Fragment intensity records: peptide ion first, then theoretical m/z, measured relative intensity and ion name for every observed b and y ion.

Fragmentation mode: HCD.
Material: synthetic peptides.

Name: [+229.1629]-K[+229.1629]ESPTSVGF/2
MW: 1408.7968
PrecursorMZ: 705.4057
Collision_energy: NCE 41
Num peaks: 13
166.086 21 y1
223.108 18 y2
450.781 8 b4^2
501.305 99 b5^2
544.821 100 b6^2
587.428 18 b1
594.355 9 b7^2
607.309 3 y6
622.866 13 b8^2
716.471 25 b2
803.503 24 b3
1001.603 14 b5
1088.635 15 b6

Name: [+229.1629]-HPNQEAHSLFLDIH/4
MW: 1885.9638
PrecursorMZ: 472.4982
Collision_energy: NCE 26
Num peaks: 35
156.077 68 y1
184.118 5 b1^2
232.645 1 b2^2
269.161 70 y2
289.666 16 b3^2
322.674 3 y5^2
348.512 26 b7^3
353.695 7 b4^2
367.229 100 b1
377.523 40 b8^3
384.188 10 y3
415.218 19 b9^3
418.217 19 b5^2
453.735 21 b6^2
464.240 13 b10^3
491.261 2 y8^2
497.272 16 y4
507.588 52 y13^3
522.265 16 b7^2
526.780 5 y9^2
540.277 34 b12^3
565.781 18 b8^2
578.325 4 b3
591.301 3 y10^2
622.323 11 b9^2
644.340 36 y5
655.330 3 y11^2
695.857 14 b10^2
712.352 7 y12^2
752.399 2 b11^2
757.424 7 y6
809.912 20 b12^2
835.426 1 b5
844.456 10 y7
906.463 6 b6

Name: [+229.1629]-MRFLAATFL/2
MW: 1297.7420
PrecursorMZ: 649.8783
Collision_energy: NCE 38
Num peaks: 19
132.102 14 y1
279.170 58 y2
361.211 4 b1
380.218 3 y3
389.236 12 b4^2
424.754 30 b5^2
451.255 1 y4
460.273 53 b6^2
469.777 1 y8^2
510.797 100 b7^2
517.312 6 b2
584.331 47 b8^2
664.380 4 b3
777.464 7 b4
848.501 20 b5
919.539 28 b6
938.546 3 y8
1020.586 34 b7
1167.655 7 b8

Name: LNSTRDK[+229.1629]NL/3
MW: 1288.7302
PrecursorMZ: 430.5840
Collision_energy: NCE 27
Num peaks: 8
132.102 1 y1
228.134 7 b2
488.293 6 y6^2
522.804 4 b7^2
531.809 77 y7^2
572.315 6 b5
579.825 12 b8^2
588.830 100 y8^2